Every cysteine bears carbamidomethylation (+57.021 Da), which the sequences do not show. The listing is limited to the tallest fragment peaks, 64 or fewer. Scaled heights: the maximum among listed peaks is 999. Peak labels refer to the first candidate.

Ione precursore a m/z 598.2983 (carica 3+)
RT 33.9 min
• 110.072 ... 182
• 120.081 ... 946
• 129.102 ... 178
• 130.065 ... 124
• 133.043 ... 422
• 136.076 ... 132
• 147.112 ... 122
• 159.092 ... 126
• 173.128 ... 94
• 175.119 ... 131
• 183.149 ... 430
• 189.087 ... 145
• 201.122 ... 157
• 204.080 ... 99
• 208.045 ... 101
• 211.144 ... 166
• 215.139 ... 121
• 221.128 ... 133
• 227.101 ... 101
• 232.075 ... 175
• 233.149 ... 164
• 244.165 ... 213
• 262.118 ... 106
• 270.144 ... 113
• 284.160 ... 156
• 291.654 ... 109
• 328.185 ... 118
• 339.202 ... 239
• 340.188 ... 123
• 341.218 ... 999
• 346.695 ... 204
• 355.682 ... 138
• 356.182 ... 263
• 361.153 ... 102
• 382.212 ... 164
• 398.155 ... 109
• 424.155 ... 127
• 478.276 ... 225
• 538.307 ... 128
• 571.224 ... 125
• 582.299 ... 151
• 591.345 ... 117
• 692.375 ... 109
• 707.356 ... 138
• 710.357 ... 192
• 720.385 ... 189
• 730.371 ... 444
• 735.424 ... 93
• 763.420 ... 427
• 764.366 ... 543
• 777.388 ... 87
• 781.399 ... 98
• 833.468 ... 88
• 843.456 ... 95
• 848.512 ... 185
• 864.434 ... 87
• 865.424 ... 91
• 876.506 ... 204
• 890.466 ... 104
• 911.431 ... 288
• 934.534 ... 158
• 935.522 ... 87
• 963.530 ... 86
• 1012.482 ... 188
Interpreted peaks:
  147.112 y1+
  244.165 y2+
  341.218 y3+
  478.276 y4+
  764.366 y8+
  911.431 y9+
  1012.482 y10+
  211.144 b2+
  339.202 b3+
  582.299 b5+
  710.357 b6+
  781.399 b7+
  129.102 y1-H2O+
  864.434 b8-H2O+
  865.424 b8-NH3+
  183.149 a2+
  262.118 int. FGG
  110.072 immonium H
  120.081 immonium F
  159.092 immonium W
Interpretation: PLQGWQATFGGGDHPPK
Confidence: 0.99
Mods: none
Molecular formula: C82H117N23O23
Monoisotopic mass: 1791.8693 Da
Precursor mass error: +2.1 ppm
Intensity explained: 45%
Backbone bonds with an ion: 11 of 16
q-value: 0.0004
Protein: Glutathione S-transferase class-mu 26 kDa isozyme (P08515)
Residues: 202-218
Order not fixed by the main ion series: P1-L2, G4-W5, G10-D13

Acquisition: Proteolysis was carried out with trypsin. The fragmentation method was HCD, and the measurements were made on Q Exactive.